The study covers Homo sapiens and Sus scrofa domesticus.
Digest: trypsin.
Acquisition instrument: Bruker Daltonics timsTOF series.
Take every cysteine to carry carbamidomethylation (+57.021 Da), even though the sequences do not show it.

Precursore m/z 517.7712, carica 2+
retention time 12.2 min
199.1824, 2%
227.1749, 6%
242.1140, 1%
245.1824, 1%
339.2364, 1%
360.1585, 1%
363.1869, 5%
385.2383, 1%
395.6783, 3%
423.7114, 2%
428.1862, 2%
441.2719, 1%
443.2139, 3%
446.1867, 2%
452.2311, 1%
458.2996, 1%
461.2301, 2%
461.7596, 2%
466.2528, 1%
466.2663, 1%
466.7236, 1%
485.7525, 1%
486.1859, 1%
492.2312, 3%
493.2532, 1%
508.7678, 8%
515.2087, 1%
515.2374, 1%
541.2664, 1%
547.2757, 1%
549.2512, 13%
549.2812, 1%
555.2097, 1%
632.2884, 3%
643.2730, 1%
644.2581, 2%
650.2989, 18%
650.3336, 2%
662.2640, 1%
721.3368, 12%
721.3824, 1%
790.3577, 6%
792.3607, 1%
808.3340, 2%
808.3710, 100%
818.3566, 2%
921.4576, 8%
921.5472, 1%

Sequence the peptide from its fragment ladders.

The precursor appears at m/z 517.7712 with charge 2+; its neutral mass is 1033.528 Da.

y series | from C-terminus | start H2O + H+ (19.018):
y(n) 363.1869: +344.1691 = an unresolved gap
y(n) 492.2312: +129.0443 = E
y(n) 549.2512: +57.0200 = G
y(n) 650.2989: +101.0477 = T
y(n) 721.3368: +71.0379 = A
y(n) 808.3710: +87.0342 = S
y(n) 921.4576: +113.0866 = L/I
End of the y ladder to MH+: 113.08 = L/I

Putting the steps together: LLSATGE(344.1691 Da). This is not a full sequence. Any L could be I.

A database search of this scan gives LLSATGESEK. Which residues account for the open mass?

SEK weighs 344.170, for the gap of 344.1691.
Its calculated mass is 1033.529 Da, and the precursor gives 1033.528.

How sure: high, 99%
Explained peaks:
199.1824 → a2
227.1749 → b2
363.1869 → y3
395.6783 → y8-H2O++
452.2311 → y9-H2O++
461.2301 → y9++
492.2312 → y4
508.7678 → prec-H2O++
549.2512 → y5
632.2884 → y6-H2O
650.2989 → y6
721.3368 → y7
790.3577 → y8-H2O
808.3710 → y8
921.4576 → y9